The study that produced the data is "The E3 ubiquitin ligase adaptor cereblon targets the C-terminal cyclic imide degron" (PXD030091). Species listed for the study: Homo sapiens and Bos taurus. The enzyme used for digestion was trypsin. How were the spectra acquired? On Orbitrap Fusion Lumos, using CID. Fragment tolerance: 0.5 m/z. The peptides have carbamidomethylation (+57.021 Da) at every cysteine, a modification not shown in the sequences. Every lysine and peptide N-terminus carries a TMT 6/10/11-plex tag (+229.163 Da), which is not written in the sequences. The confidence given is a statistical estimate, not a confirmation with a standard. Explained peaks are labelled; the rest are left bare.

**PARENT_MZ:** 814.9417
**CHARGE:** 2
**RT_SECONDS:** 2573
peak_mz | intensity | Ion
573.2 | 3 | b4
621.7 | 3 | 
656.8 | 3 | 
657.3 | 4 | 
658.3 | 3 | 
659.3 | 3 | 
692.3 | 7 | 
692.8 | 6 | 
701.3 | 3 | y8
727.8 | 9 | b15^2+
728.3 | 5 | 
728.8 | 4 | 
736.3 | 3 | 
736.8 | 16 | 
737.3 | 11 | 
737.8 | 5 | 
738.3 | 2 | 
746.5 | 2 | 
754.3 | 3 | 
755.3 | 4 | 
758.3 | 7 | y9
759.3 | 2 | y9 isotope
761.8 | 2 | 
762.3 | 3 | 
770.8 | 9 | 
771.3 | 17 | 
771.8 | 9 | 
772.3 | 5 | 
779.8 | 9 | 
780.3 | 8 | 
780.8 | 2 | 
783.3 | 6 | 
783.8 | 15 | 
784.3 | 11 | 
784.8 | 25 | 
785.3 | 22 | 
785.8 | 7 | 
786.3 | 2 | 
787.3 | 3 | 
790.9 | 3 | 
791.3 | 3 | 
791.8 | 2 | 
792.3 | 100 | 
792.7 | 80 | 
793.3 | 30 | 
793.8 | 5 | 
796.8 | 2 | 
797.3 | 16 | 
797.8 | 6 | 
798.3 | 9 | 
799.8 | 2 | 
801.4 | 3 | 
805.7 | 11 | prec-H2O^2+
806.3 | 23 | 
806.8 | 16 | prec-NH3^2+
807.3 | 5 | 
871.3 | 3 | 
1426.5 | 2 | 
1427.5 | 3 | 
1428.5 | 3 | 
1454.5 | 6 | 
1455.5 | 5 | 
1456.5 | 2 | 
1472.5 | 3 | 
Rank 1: AGSQGGR(+28.03)GGGAQAAAR
Chance of being right: 35%
Alternatives: another sequence or form, probability 65%
Neutral mass: 1627.869 Da